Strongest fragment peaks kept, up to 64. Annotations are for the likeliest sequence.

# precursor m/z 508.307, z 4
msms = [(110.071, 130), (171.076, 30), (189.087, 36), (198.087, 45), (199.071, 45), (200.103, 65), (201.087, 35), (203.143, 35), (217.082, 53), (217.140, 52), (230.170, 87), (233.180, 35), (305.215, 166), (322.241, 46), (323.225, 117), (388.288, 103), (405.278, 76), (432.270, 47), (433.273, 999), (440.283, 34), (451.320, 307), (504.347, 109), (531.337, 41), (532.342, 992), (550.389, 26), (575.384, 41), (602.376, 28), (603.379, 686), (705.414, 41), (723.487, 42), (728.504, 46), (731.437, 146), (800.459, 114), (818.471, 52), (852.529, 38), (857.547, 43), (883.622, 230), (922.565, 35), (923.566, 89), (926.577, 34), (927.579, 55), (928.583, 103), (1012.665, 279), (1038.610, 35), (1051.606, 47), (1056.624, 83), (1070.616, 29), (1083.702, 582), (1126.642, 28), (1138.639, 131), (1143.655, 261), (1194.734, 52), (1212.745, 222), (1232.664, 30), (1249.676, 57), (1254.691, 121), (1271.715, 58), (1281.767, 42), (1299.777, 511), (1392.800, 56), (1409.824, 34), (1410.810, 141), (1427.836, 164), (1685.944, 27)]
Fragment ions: 451.320 (y1 +K[+304.2071]), 883.622 (y2 +K[+304.2071]), 1012.665 (y3 +E), 1083.702 (y4 +A), 1212.745 (y5 +E), 1299.777 (y6 +S), 1427.836 (y7 +Q), 433.273 (b1 +[+304.2071]-Q), 532.342 (b2 +V), 603.379 (b3 +A), 731.437 (b4 +Q), 818.471 (b5 +S), 1194.734 (y5-H2O), 1281.767 (y6-H2O), 1409.824 (y7-H2O), 1410.810 (y7-NH3), 705.414 (y7-H2O++), 800.459 (b5-H2O), 405.278 (a1), 504.347 (a2), 575.384 (a3), 189.087 (int(SE-CO)), 199.071 (int(SE-H2O)), 200.103 (int(AQ)), 201.087 (int(EA)), 217.082 (int(SE)), 305.215 (cleaved tag)
Peptide candidates:
* [+304.2071]-QVAQSEAEK[+304.2071]K[+304.2071]: near certain, 99%
Modifications: a TMTpro tag on the N-terminus, a TMTpro tag on K9 and a TMTpro tag on K10 | Elemental formula: C70[13C]21H155N17[15N]6O27 | Calculated monoisotopic mass: 2029.1989 Da | Explained intensity: 73% | Cleavages seen: 9 of 9 | Measured neutral mass: 2029.199 Da | Order not shown by the fragments: none

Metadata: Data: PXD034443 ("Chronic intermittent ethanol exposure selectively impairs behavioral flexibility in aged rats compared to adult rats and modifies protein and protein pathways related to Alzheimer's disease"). Taxonomy: Rattus norvegicus. Conditions of this sample: material: hippocampus; time: young adult (8 weeks old at start); tmt mix: ethanol gavage and water gavage rats; fraction: 3. Enzyme used for proteolysis: trypsin. Run on Q Exactive HF.